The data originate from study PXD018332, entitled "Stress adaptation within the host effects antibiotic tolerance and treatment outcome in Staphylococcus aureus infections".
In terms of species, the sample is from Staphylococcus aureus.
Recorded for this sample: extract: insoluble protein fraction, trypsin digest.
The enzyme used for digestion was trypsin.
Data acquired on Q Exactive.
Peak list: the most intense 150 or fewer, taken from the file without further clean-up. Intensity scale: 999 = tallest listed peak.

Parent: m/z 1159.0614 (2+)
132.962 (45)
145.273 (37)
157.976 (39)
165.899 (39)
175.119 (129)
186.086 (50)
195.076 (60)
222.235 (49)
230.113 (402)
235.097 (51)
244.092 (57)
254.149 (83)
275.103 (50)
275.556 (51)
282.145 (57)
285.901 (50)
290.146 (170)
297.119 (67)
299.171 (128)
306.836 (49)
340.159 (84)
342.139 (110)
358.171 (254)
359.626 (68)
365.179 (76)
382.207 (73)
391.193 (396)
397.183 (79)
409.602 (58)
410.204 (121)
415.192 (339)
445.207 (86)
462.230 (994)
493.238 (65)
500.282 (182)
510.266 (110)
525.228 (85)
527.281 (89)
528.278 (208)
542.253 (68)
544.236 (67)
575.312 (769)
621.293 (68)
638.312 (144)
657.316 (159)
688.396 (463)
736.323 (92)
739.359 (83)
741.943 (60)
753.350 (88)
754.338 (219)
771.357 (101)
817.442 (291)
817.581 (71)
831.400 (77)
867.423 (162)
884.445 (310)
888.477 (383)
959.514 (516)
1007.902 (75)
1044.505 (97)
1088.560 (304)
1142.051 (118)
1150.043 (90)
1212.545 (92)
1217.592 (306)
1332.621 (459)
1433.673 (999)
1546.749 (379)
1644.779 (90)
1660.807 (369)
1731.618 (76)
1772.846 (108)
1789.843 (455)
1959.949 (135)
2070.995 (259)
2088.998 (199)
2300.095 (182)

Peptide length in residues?
Length: 21 residues.

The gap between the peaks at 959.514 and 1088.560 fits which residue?
Observed difference: 129.046. Matching residue: glutamate (E). Residue mass: 129.043.

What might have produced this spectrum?
1. TQQGIENLTDEEAAEIIATDR: confident, 99%

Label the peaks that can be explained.
mz,ion
175.119,y1
290.146,y2
391.193,y3
462.230,y4
575.312,y5
688.396,y6
817.442,y7
888.477,y8
959.514,y9
1088.560,y10
1217.592,y11
1332.621,y12
1433.673,y13
1546.749,y14
1660.807,y15
1789.843,y16
1959.949,y18
1044.505,y19++
230.113,b2
358.171,b3
415.192,b4
528.278,b5
657.316,b6
771.357,b7
884.445,b8
445.207,y4-NH3
2070.995,y19-NH3
340.159,b3-H2O
397.183,b4-H2O
510.266,b5-H2O
753.350,b7-H2O
754.338,b7-NH3
867.423,b8-NH3
1212.545,b11-NH3
500.282,a5
1150.043,precursor-H2O++
186.086,internal QG
244.092,internal EN
299.171,internal QGI

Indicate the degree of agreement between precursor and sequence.
The mass error is +0.1 ppm, as the calculated m/z is 1159.0613.

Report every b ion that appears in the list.
b2, b3, b4, b5, b6, b7 and b8.

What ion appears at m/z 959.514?
The peak at m/z 959.514 comes from y9, that is, the last 9 residues (AAEIIATDR), charge 1+.

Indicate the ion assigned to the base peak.
The annotation at m/z 1433.673 is y13, which stands for the last 13 residues (TDEEAAEIIATDR), charge 1+.